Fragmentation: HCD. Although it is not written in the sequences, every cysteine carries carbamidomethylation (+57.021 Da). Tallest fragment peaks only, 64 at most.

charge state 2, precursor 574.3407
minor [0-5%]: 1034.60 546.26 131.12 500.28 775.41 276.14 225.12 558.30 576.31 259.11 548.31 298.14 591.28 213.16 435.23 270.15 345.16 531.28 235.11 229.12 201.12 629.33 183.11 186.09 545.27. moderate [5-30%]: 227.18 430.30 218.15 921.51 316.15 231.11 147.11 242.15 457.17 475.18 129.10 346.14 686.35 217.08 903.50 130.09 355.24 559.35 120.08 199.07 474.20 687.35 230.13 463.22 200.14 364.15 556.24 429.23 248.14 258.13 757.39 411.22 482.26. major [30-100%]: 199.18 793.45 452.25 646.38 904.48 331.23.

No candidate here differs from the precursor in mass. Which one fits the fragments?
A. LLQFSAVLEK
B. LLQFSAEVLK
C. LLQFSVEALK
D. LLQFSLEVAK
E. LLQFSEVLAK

E, peptide LLQFSEVLAK. Matched b and y fragment ions: 8 for A, 8 for B, 9 for C, 9 for D and 11 for E.

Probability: 99%
Marked peaks:
ion	m/z
y1	147.11
y2	218.15
y3	331.23
y4	430.30
y5	559.35
y6	646.38
y7	793.45
y8	921.51
y9	1034.60
b2	227.18
b3	355.24
y1-H2O	129.10
y1-NH3	130.09
y2-H2O	200.14
y2-NH3	201.12
y8-H2O	903.50
y8-NH3	904.48
y8-H2O²⁺	452.25
a2	199.18
SE-H2O internal	199.07
VL internal	213.16
SE internal	217.08
EV internal	229.12
FS internal	235.11
LQ internal	242.15
QF-CO internal	248.14
QF internal	276.14
SEV-H2O internal	298.14
SEV internal	316.15
FSE-H2O internal	346.14
FSE internal	364.15
SEVL internal	429.23
FSEV internal	463.22
imm F	120.08